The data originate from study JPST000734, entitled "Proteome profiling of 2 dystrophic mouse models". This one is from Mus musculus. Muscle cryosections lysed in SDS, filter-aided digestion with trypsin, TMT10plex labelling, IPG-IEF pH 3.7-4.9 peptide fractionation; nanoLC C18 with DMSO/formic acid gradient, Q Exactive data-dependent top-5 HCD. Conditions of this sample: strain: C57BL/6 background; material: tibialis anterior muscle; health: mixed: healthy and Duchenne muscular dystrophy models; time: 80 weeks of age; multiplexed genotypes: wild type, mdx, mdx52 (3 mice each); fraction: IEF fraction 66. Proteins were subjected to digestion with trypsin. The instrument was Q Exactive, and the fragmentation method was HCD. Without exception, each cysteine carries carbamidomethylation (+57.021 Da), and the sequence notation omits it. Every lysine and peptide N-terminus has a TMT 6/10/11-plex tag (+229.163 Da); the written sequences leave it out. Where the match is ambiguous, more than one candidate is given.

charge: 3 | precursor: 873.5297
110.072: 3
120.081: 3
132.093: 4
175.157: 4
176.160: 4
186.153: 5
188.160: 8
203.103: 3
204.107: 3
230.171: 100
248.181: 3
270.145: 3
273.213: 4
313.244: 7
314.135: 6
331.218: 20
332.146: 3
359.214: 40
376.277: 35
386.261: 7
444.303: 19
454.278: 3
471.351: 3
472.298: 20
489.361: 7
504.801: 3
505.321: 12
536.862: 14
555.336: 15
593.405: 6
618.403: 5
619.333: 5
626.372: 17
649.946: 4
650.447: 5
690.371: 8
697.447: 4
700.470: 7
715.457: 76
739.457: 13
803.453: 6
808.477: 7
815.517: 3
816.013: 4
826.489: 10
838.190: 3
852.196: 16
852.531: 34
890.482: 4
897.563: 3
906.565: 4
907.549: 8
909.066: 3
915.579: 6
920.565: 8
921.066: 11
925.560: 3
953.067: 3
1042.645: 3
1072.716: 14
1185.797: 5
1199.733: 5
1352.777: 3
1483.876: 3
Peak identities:
mz,ion
230.171,whole tag
715.457,y4
359.214,b1
376.277,y1
852.531,p-CH4SO 3+ isotope
472.298,b2
331.218,a1
444.303,a2
626.372,b4-CH4SO
852.196,p-CH4SO 3+
555.336,b3-CH4SO
536.862,y5 2+
1072.716,y5
739.457,b5-CH4SO
505.321,y2
826.489,b6-CH4SO
690.371,b4
700.470,y8 2+
314.135,TET-H2O internal
803.453,b5
593.405,y6 2+
619.333,b3
1185.797,y6
618.403,y3
650.447,y7 2+ isotope
890.482,b6
649.946,y7 2+
816.013,y10 2+ isotope
697.447,y4-H2O
815.517,y10 2+
925.560,b7-CH4SO
332.146,TET internal
471.351,IK internal
Plausible peptides:
  EIM[Oxidation]ALSVTETLIKPLEK | 99%
PTMs: oxidation on M3
Chemical formula: C110[13C]12H211N22[15N]3O34S
Calculated mass: 2617.5585 Da
Error: +3.4 ppm
Matched intensity: 79%
Bond coverage: 15 of 16
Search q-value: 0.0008
Organism: Mus musculus